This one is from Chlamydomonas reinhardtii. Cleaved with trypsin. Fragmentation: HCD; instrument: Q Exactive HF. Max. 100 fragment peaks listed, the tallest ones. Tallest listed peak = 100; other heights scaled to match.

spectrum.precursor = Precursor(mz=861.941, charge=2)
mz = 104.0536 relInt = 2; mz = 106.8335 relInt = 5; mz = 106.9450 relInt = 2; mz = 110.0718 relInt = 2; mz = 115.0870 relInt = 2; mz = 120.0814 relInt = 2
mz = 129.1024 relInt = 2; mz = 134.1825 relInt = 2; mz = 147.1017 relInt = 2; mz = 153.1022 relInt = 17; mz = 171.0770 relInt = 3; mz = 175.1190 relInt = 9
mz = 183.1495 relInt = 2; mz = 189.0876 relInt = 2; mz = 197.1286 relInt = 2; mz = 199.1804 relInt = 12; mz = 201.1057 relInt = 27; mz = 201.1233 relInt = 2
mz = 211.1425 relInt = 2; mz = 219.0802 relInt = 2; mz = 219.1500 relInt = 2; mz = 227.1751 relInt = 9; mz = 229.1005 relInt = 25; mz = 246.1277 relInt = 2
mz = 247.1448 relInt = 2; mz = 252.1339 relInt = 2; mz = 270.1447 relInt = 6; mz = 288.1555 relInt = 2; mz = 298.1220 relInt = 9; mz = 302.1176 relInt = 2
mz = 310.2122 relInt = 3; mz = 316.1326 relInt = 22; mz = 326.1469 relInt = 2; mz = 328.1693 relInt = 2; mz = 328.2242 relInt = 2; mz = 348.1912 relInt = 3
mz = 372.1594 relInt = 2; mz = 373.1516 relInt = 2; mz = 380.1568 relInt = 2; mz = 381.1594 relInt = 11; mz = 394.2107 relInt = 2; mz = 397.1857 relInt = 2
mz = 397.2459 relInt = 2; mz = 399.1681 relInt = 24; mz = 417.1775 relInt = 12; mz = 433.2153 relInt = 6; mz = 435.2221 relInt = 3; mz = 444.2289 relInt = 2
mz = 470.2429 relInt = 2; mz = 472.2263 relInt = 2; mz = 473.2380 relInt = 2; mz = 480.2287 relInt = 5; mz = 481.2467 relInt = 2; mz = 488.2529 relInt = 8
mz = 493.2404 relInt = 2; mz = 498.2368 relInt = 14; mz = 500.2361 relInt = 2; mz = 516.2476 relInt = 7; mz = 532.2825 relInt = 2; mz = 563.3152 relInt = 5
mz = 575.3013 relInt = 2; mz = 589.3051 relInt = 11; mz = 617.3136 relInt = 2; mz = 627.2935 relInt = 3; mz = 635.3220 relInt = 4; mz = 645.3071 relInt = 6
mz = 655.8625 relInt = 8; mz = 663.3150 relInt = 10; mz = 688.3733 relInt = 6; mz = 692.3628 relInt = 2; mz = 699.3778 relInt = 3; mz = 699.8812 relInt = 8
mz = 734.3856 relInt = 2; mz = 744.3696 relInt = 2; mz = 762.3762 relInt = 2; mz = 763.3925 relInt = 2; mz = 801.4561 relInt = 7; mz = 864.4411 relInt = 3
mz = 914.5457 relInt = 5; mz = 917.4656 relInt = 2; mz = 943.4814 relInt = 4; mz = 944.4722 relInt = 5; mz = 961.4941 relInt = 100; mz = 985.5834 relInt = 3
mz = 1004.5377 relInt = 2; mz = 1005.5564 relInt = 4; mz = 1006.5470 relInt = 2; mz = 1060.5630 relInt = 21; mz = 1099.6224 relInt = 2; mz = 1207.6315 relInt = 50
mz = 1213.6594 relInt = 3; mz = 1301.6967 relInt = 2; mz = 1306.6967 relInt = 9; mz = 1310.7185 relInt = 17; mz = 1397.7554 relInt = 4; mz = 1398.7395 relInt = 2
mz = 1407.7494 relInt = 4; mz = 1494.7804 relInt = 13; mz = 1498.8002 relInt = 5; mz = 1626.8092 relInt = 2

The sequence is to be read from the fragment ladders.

The precursor at m/z 861.941, charge 2+, has a neutral mass of 1721.867 Da.

y series, C-terminal residue first, counted from water plus a proton (19.018):
y1 175.1190: +156.1012 = R
y(n) 563.3152: +388.1962 = a gap, left open
y(n) 692.3628: +129.0476 = E
y(n) 763.3925: +71.0297 = A
y(n) 864.4411: +101.0486 = T
y(n) 961.4941: +97.0530 = P
y(n) 1060.5630: +99.0689 = V
y(n) 1207.6315: +147.0685 = F
y(n) 1306.6967: +99.0652 = V
y(n) 1407.7494: +101.0527 = T
y(n) 1494.7804: +87.0310 = S
Intact peptide (MH+) less the final y ion: 228.09 = a gap that could be D + L/I, or E + V, or M + P, or N + N

The b ladder begins at 1.007 (a proton) and is read from the N-terminus:
b2 229.1005: +228.0932 = a gap that could be D + L/I, or E + V, or M + P, or N + N
b3 316.1326: +87.0321 = S
b4 417.1775: +101.0449 = T
b5 516.2476: +99.0701 = V
b6 663.3150: +147.0674 = F

Putting the steps together: [228.0932]STVFVPTAE[388.1962]R. This is not a full sequence.

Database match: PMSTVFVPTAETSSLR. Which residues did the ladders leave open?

228.0932 Da is PM, whose residues add up to 228.093.
388.1962 Da is TSSL, whose residues add up to 388.196.
Total: 1721.866 Da calculated, 1721.867 Da from the precursor.

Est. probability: 99%
What each peak is: 104.0536 is M immonium; 120.0814 is F immonium; 171.0770 is int(ST-H2O); 175.1190 is y1; 189.0876 is int(ST); 197.1286 is int(VP); 201.1057 is a2; 201.1233 is int(TV); 219.0802 is int(MS); 219.1500 is int(VF-CO); 229.1005 is b2; 247.1448 is int(VF); 252.1339 is int(PTA-H2O); 270.1447 is int(PTA); 288.1555 is int(STV); 298.1220 is b3-H2O; 316.1326 is b3; 348.1912 is int(TVF); 399.1681 is b4-H2O; 417.1775 is b4; 435.2221 is int(STVF); 481.2467 is y9++; 488.2529 is a5; 498.2368 is b5-H2O; 500.2361 is int(PTAET); 516.2476 is b5; 563.3152 is y5; 635.3220 is a6; 645.3071 is b6-H2O; 663.3150 is b6; 692.3628 is y6; 744.3696 is b7-H2O; 763.3925 is y7; 864.4411 is y8; 943.4814 is y9-H2O; 944.4722 is y9-NH3; 961.4941 is y9; 1060.5630 is y10; 1207.6315 is y11; 1306.6967 is y12; 1407.7494 is y13; 1494.7804 is y14